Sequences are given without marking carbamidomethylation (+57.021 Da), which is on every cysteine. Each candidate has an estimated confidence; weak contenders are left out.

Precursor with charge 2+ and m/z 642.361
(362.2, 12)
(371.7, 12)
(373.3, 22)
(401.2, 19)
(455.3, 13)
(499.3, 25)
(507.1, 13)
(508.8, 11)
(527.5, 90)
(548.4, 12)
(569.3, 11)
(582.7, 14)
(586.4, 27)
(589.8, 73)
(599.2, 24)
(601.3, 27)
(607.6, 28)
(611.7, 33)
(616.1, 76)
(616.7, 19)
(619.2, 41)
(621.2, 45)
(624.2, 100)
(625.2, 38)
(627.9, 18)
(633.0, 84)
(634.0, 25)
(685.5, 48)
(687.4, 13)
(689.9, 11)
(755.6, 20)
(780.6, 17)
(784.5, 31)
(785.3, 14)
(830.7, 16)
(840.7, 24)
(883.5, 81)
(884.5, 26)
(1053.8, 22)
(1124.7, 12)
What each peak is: 362.2 -> y3, 499.3 -> y4, 586.4 -> y5, 685.5 -> y6, 784.5 -> y7, 883.5 -> y8, 1053.8 -> y10, 527.5 -> y10^2, 401.2 -> b4, 373.3 -> a4, 569.3 -> y5-17 or b11^2, 633.0 -> prec-18^2, 785.3 -> y7 13C, 884.5 -> y8 13C
Assignment: MVGIVVVSHSQK
Certainty: very high
Other contenders: none found
Theoretical neutral mass: 1282.7067 Da | Matched intensity: 41% | Bonds covered: 7 of 11 | Taxon: Eubacterium limosum | Stretches of unproven order: M1-V2, G3-I4, S10-K12

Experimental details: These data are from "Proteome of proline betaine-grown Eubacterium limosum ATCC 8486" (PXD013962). Sampled organism(s): Eubacterium limosum. Recorded for this sample: strain: ATCC 8486; material: cells; medium: defined medium with 50 mM proline betaine; treatment: growth substrate proline betaine. The digesting enzyme was trypsin. Acquired on Orbitrap Fusion. MS2 resolution: low (0.5 m/z tolerance).